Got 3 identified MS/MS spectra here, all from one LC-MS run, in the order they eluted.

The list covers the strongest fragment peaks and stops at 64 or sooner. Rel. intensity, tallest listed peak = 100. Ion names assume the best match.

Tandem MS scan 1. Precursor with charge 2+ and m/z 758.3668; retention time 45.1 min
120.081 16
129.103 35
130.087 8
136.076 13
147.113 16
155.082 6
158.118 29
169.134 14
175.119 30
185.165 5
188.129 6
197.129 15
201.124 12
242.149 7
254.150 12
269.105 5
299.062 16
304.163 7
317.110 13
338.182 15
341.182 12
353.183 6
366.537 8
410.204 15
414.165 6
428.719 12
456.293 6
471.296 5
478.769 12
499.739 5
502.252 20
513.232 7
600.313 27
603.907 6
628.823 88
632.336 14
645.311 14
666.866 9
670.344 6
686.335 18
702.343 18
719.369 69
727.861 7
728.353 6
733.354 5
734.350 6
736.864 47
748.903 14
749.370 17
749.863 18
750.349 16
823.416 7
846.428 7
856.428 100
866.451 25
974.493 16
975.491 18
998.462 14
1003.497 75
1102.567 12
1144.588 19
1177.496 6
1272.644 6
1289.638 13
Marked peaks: 175.119: y1 | 304.163: y2 | 632.336: y5 | 719.369: y6 | 856.428: y7 | 428.719: y7^2 | 1003.497: y8 | 502.252: y8^2 | 1102.567: y9 | 600.313: y10^2 | 628.823: y11^2 | 686.335: y12^2 | 317.110: b3 | 414.165: b4 | 513.232: b5 | 702.343: y6-NH3 | 155.082: int. GP | 169.134: int. PV-CO | 197.129: int. PV | 254.150: int. GPV | 120.081: imm(F)
Top hit: [Carbamyl]-TDGPVFHSNTLER (confidence 0.99)
Modifications: carbamylation on the N-terminus; Chemical formula: C64H98N20O23; Protein match: Angiomotin (AMOT, Q4VCS5); Taxon: Homo sapiens; Residues whose order the peaks leave open: N9-L11

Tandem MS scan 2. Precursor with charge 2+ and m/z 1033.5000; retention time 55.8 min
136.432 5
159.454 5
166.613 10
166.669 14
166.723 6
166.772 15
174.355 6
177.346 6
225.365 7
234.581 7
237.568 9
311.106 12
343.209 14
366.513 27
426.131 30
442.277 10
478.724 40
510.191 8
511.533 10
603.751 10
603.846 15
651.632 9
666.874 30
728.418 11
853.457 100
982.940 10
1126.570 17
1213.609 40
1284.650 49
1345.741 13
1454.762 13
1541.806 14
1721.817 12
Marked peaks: 343.209: y3 | 442.277: y4 | 853.457: y8 | 1126.570: y11 | 1213.609: y12 | 1284.650: y13 | 1454.762: y15 | 1541.806: y16 | 311.106: b2 | 426.131: b3
Top hit: YM[Oxidation]DVSGLASSSVPANEVPAR (confidence 0.99)
Modifications: oxidation on M2; Chemical formula: C87H140N24O32S; Protein match: Homeobox protein Hox-D13 (HOXD13, P35453); Taxon: Homo sapiens; Residues whose order the peaks leave open: Y1-M2, G6-L7, S10-V12, P13-E16, P18-R20

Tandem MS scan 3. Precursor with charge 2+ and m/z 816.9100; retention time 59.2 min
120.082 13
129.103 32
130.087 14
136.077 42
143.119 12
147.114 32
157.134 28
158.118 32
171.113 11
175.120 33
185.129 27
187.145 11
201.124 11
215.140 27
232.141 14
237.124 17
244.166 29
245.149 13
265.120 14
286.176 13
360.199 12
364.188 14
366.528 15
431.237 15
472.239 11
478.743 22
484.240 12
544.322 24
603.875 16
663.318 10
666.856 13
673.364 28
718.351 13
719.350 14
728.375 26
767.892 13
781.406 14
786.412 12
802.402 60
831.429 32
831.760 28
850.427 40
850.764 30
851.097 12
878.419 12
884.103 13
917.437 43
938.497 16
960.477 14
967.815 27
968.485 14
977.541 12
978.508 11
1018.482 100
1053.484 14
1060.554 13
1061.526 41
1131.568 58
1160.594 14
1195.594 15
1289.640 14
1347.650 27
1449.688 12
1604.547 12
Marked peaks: 175.120: y1 | 232.141: y2 | 360.199: y3 | 431.237: y4 | 544.322: y5 | 673.364: y6 | 802.402: y7 | 917.437: y8 | 1018.482: y9 | 1131.568: y10 | 1347.650: y12 | 185.129: b2 | 286.176: b3 | 484.240: b5-H2O | 157.134: a2
Top hit: ALTSQ[Deamidated]LTDEELAQGR (confidence 0.99)
Modifications: deamidation on Q5; Chemical formula: C67H113N19O28; Protein match: NAD-dependent malic enzyme, mitochondrial (ME2, P23368); Taxon: Homo sapiens; Residues whose order the peaks leave open: A1-L2, S4-Q5

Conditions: The sample originates from Homo sapiens. Experimental condition: run type: fraction series; strain: HEK293; material: cells; dose: 25 µg peptide; fraction: 02. The peptides result from digestion with trypsin. Ions fragmented via HCD.